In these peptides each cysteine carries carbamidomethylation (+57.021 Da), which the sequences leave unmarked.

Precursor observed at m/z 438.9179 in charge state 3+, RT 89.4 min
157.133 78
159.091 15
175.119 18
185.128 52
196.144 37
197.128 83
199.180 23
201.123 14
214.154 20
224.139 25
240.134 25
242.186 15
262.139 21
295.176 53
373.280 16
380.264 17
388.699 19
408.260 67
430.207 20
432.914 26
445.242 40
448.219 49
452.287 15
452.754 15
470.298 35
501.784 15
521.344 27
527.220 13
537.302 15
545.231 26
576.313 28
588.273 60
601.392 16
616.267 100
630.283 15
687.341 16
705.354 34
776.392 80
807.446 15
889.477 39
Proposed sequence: QLALLAEKWDK
ID confidence: 99%
Other candidates: none
Mods: none
Formula: C61H99N15O17
Mass error: -1.9 ppm
Explained intensity: 57%
Bonds covered: 8 of 10
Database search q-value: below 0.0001
Protein: Sulfite reductase, putative (SPO2634, Q5LQ62)
Species: Ruegeria pomeroyi
Order taken from the database: Q1-L2, D10-K11
Ions assigned:
262.139	y2
448.219	y3
576.313	y4
705.354	y5
776.392	y6
388.699	y6 2+
889.477	y7
445.242	y7 2+
501.784	y8 2+
537.302	y9 2+
430.207	y3-H2O
687.341	y5-H2O
224.139	b2-H2O
295.176	b3-H2O
408.260	b4-H2O
521.344	b5-H2O
214.154	a2
432.914	prec-H2O 3+
157.133	int. LA-CO
185.128	int. LA
159.091	W immonium
Probable second peptide in the scan: DGRESAVDLKLL, charge 3, m/z 439.24; its peaks: y3 373.280, b5 545.231, y5 601.392, b6 616.267

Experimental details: Organisms in this study: Alteromonas macleodii and Ruegeria pomeroyi DSS-3. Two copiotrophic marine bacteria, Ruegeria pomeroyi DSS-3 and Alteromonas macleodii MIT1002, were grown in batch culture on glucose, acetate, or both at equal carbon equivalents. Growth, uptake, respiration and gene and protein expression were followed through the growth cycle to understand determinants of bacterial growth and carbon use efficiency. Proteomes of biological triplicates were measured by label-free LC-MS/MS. Sample conditions: strain: DSS-3; material: cells; medium: acetate. Protein digestion was performed with trypsin. MS/MS acquired on Orbitrap Fusion.